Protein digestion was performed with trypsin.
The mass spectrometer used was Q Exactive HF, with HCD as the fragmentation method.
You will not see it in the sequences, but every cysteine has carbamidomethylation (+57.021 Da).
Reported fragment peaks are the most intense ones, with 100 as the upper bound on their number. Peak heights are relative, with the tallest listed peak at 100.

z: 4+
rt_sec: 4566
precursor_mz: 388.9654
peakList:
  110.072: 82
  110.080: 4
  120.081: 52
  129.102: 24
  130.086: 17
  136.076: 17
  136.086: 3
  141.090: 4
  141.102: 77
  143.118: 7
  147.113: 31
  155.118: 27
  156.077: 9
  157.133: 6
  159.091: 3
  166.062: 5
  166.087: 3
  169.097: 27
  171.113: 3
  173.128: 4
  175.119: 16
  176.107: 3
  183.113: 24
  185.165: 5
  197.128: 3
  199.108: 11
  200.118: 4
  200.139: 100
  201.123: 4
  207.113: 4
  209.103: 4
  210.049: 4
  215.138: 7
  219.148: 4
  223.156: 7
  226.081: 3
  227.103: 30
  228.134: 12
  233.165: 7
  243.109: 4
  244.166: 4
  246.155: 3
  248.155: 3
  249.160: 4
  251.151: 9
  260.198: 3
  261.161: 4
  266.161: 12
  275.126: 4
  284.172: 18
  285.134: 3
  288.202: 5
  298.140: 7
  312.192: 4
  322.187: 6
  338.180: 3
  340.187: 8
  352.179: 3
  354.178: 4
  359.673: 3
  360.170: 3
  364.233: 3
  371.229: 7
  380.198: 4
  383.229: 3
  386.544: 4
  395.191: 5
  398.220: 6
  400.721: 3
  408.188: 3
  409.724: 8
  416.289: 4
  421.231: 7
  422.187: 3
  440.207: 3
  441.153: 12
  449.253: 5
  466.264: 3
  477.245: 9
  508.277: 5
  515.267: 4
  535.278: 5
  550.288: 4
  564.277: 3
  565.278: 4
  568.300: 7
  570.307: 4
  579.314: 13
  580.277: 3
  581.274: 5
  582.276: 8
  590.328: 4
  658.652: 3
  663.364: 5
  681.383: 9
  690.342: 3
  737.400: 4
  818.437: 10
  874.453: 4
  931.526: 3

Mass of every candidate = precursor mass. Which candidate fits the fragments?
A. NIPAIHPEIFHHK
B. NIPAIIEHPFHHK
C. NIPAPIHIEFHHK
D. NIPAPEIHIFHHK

D

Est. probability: 99%
Explained peaks:
110.07: immonium H
120.08: immonium F
129.10: y1-H2O
130.09: y1-NH3
147.11: y1
200.14: a2
228.13: b2
266.16: y2-H2O
284.17: y2
298.14: APE internal
340.19: PEI internal
364.23: IHI internal
386.54: y9^3
395.19: PAPE internal
398.22: HIF internal
409.72: y6^2
421.23: y3
466.26: y7^2
477.25: PEIH internal
508.28: PAPEI internal
535.28: HIFH internal
550.29: y4-H2O
568.30: y4
570.31: y9-H2O^2
579.31: y9^2
590.33: PEIHI internal
663.36: y11^2
681.38: y5
737.40: PEIHIF internal
818.44: y6
931.53: y7